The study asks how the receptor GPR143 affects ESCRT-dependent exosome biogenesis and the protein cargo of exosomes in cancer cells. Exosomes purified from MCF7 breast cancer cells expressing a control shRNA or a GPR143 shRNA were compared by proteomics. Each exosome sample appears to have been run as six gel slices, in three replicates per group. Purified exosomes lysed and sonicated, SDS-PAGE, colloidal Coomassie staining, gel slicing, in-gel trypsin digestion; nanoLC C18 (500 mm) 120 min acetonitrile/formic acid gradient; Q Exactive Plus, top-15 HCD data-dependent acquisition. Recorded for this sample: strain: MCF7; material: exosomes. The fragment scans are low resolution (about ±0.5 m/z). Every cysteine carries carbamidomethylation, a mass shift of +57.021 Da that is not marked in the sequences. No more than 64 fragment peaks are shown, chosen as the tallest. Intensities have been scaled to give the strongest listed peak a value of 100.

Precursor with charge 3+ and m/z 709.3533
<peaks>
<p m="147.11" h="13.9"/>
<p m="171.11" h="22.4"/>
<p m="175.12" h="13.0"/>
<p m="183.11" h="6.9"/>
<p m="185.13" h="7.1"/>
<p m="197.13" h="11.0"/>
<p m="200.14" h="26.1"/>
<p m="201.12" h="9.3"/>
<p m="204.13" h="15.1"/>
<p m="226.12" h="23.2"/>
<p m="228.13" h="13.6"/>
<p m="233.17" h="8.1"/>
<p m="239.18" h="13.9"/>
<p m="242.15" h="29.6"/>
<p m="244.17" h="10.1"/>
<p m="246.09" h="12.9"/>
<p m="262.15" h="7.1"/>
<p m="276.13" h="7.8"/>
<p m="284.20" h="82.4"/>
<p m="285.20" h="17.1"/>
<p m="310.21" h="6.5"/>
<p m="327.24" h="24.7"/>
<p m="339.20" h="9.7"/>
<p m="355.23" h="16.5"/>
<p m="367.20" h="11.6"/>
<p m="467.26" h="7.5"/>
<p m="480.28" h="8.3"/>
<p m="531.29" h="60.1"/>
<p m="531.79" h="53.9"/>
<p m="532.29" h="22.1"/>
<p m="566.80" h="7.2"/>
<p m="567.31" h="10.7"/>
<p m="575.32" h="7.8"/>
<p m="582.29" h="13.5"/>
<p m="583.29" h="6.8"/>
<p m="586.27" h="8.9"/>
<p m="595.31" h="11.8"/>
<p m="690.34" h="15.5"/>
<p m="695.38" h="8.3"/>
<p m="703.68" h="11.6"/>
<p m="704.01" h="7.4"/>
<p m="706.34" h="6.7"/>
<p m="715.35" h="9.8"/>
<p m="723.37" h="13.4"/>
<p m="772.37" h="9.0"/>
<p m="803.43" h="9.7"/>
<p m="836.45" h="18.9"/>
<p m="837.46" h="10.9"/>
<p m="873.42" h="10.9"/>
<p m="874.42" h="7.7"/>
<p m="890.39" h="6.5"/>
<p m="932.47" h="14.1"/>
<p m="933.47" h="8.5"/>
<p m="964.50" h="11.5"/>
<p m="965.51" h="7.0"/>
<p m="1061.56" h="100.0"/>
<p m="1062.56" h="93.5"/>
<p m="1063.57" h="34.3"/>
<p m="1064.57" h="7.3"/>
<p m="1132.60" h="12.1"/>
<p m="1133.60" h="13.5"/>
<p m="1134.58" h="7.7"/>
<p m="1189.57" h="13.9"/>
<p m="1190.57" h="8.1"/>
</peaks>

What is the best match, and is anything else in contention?
[+42.0106]-LGELGPTEPGAQPLEALS[+79.9663]PK
How sure: probable
Other candidates: [+42.0106]-LGELGPTEPGAPQLEALS[+79.9663]PK (outside chance)
Two adjacent residues could be the other way round.

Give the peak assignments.
147.11 -> y1 | 185.13 -> a2 | 226.12 -> y2-H2O | 244.17 -> y2 | 531.79 -> y9^2 | 567.31 -> y10^2 | 595.31 -> y5 | 703.68 -> precursor-H2O^3 | 706.34 -> y6-H2O | 836.45 -> y16^2 or y8-H3PO4 | 964.50 -> y9-H3PO4 | 965.51 -> y9-H3PO4 13C | 1133.60 -> y10 | 1134.58 -> y10 13C

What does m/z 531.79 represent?
Peak at m/z 531.79, assigned y9^2: the last 9 residues (QPLEALSPK), charge 2+.

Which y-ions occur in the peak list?
y1, y2, y5, y9 and y10.